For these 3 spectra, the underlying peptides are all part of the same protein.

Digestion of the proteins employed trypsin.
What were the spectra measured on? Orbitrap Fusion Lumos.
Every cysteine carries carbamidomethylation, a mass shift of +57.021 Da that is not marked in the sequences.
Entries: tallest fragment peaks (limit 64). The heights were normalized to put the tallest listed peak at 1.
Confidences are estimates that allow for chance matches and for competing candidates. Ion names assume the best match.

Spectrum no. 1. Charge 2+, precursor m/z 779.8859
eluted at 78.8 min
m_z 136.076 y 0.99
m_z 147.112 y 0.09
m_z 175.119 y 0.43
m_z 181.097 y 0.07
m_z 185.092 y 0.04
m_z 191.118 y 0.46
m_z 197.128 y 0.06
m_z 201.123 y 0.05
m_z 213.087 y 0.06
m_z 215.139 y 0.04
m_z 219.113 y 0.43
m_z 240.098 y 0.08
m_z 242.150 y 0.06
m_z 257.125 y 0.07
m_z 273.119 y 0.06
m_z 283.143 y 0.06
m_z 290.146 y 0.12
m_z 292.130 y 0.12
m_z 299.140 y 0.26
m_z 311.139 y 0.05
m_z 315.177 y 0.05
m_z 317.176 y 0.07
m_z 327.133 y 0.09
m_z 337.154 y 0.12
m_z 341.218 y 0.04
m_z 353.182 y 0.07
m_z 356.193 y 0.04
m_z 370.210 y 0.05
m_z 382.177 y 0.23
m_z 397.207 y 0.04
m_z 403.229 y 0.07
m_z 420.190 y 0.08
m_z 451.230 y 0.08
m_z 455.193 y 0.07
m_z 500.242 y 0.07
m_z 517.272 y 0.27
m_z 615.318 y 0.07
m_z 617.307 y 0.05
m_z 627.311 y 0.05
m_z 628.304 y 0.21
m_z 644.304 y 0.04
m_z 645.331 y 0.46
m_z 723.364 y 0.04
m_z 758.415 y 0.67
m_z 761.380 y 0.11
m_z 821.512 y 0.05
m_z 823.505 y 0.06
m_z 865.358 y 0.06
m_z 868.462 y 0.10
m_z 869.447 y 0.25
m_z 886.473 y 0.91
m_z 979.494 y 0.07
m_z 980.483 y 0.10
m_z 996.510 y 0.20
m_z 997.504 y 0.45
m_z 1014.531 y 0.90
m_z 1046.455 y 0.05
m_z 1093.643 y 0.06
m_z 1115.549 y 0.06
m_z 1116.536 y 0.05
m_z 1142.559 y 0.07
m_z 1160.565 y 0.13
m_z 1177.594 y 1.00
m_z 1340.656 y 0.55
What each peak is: 1177.594 y9 | 136.076 Imm-Y | 886.473 y7 | 1014.531 y8 | 758.415 y6 | 1340.656 y10 | 645.331 y5 | 191.118 a2 | 997.504 y8-NH3 | 175.119 y1 | 219.113 b2 | 517.272 y4 | 299.140 int YY-CO | 869.447 y7-NH3 | 382.177 b3 | 628.304 y5-NH3 | 1160.565 y9-NH3 | 292.130 int YQ | 290.146 y2 | 868.462 y7-H2O | 327.133 int YY | 420.190 int YQQ | 257.125 int QQ | 455.193 int YYQ | 403.229 y3 | 500.242 y4-NH3 | 242.150 int QL | 283.143 int FY-CO | 273.119 y2-NH3 | 370.210 int QQL | 311.139 int FY | 356.193 int LQN
Peptide call: AFYYQQLQNLDR, secure

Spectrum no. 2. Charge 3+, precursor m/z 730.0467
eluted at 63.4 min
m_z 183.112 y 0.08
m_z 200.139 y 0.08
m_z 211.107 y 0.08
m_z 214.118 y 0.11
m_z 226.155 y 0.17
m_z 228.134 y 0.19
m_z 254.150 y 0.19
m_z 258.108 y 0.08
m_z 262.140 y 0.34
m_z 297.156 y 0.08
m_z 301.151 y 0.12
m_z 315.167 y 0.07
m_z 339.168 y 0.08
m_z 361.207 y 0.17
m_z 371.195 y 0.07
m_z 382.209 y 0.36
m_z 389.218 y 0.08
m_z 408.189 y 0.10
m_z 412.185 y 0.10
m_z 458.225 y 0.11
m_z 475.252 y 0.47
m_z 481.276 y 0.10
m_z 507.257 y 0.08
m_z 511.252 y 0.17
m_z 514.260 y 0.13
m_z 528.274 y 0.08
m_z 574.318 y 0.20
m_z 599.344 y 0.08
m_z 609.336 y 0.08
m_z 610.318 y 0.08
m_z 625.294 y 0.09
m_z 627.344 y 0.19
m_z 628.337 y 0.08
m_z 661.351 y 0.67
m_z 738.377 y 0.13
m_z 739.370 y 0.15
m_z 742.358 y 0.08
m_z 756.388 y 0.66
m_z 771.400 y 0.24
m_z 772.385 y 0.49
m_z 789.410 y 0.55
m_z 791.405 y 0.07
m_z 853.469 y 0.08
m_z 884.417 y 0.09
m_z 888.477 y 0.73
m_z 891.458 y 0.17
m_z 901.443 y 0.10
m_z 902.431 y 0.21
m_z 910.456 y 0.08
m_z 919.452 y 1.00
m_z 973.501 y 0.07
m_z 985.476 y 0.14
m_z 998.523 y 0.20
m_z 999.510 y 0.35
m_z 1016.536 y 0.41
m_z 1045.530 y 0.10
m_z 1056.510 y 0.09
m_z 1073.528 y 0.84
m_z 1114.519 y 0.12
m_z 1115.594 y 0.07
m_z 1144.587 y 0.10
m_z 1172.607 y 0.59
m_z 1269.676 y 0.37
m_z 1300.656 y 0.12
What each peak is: 919.452 b7 | 1073.528 b9 | 888.477 y8 | 661.351 y6 | 756.388 b6 | 789.410 y7 | 772.385 y7-NH3 | 475.252 y4 | 1016.536 y9 | 1269.676 y12 | 382.209 int PGVQ | 999.510 y9-NH3 | 262.140 y2 | 771.400 y7-H2O | 902.431 b7-NH3 | 998.523 y9-H2O | 574.318 y5 | 627.344 b5 | 228.134 int VQ | 254.150 int PGV | 891.458 a7 | 361.207 y3 | 514.260 b4 | 738.377 b6-H2O | 301.151 int SVN | 1300.656 b11 | 458.225 y4-NH3 | 214.118 int VN | 481.276 int PGVQV | 901.443 b7-H2O | 1045.530 a9 | 610.318 b5-NH3 | 258.108 int QE | 297.156 int VQS-H2O | 609.336 b5-H2O | 200.139 int VQ-CO | 371.195 int EQL | 315.167 int VQS
Peptide call: KQEQLEYPGVQVQSVNVDK, secure

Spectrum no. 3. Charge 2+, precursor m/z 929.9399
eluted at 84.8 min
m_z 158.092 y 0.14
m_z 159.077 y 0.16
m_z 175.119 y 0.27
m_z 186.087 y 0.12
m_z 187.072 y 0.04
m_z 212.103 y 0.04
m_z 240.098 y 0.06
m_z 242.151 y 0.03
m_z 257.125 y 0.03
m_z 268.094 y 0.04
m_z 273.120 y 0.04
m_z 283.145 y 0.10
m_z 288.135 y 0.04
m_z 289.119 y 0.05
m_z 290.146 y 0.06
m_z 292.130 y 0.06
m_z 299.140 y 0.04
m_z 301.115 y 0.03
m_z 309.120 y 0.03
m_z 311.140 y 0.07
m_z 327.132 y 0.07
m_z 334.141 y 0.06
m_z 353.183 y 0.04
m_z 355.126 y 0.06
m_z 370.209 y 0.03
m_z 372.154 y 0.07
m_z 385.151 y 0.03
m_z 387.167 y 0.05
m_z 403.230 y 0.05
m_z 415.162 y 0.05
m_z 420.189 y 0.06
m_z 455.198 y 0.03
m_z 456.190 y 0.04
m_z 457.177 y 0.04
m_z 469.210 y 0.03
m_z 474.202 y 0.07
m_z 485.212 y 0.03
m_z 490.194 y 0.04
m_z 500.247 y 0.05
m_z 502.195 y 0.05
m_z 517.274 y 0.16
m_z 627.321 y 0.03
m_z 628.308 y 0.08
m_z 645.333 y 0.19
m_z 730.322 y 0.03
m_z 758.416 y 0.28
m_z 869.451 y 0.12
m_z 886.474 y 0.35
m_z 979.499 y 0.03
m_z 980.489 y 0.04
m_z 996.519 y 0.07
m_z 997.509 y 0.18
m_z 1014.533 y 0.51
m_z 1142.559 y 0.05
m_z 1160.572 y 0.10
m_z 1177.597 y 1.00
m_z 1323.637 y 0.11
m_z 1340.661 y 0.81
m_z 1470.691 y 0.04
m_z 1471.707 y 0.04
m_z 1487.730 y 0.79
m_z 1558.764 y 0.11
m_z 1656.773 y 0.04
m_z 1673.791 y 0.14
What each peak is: 1177.597 y9 | 1340.661 y10 | 1487.730 y11 | 1014.533 y8 | 886.474 y7 | 758.416 y6 | 175.119 y1 | 645.333 y5 | 997.509 y8-NH3 | 517.274 y4 | 159.077 int AN[Deamidated]-CO | 158.092 a2 | 1673.791 y13 | 186.087 b2 | 869.451 y7-NH3 | 1558.764 y12 | 1323.637 y10-NH3 | 1160.572 y9-NH3 | 283.145 int FY-CO | 628.308 y5-NH3 | 327.132 int YY | 474.202 int FYY | 372.154 b4 | 311.140 int FY | 996.519 y8-H2O | 355.126 b4-NH3 | 334.141 int N[Deamidated]AF | 420.189 int YQQ | 290.146 y2 | 292.130 int YQ | 403.230 y3 | 500.247 y4-NH3 | 502.195 b5-NH3 | 187.072 int AN[Deamidated] | 299.140 int YY-CO | 1656.773 y13-NH3 | 273.120 a3 | 1470.691 y11-NH3 | 301.115 b3 | 257.125 int QQ | 242.151 int QL | 370.209 int QQL | 627.321 y5-H2O
Peptide call: NAN[Deamidated]AFYYQQLQNLDR, secure

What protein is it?
Hemocyanin/hexamerin middle domain-containing protein (g.40478, A0A1B6FQ89, Cuerna arida).

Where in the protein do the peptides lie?
NANAFYYQQLQNLDR (310-324), AFYYQQLQNLDR (313-324), KQEQLEYPGVQVQSVNVDK (438-456).

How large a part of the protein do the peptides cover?
Coverage = 34/469 residues = 7%.